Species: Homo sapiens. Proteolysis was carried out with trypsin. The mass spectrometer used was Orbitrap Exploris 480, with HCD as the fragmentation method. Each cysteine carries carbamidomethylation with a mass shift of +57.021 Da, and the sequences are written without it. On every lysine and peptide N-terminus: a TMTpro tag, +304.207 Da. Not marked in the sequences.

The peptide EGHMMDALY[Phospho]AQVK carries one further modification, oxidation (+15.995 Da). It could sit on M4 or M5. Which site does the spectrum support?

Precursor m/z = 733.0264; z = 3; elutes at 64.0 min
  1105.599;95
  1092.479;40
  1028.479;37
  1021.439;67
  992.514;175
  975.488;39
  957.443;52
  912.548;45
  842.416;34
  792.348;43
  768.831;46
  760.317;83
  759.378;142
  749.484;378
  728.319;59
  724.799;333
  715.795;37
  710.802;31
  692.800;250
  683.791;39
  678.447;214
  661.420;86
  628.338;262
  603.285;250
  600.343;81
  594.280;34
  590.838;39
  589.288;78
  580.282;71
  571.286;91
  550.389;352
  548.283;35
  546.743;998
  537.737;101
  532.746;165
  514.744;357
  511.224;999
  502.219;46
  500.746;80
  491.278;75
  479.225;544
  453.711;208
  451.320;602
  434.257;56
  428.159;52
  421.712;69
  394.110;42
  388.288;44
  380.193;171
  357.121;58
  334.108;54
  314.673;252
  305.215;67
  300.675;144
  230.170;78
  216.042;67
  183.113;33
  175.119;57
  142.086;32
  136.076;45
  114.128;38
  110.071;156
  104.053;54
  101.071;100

The modification sits at M5, so the peptide is EGHMM[Oxidation]DALY[Phospho]AQVK. b4++ at 380.193 and b4 at 759.378: consistent with M5, not with M4.

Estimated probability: 99%
Peak assignments: y1 +K 451.32, y2 +V 550.39, y3 +Q 678.45, y4 +A 749.48, y5 +Y[Phospho] 992.51, y6 +L 1105.60, b1 +E 434.26, b2 +G 491.28, b3 +H 628.34, b3++ 314.67, b4 +M 759.38, b4++ 380.19, b5++ +M[Oxidation] 453.71, b6 +D 1021.44, b6++ 511.22, b7 +A 1092.48, b7++ 546.74, b8++ +L 603.29, b9++ +Y[Phospho] 724.80, b10++ +A 760.32, y3-NH3 661.42, y5-NH3 975.49, b5-CH4SO 842.42, b6-CH4SO 957.44, b6-H2O++ 502.22, b7-CH4SO 1028.48, b7-H2O++ 537.74, b8-H2O++ 594.28, b9-H2O++ 715.80, a3 600.34, M[Oxidation]DA internal 334.11, LY[Phospho] internal 357.12, MM[Oxidation]D internal 394.11, ALY[Phospho] internal 428.16, imm(Q) 101.07, imm(M) 104.05, imm(H) 110.07, imm(Y) 136.08, imm(Y(ph)) 216.04, whole tag 305.22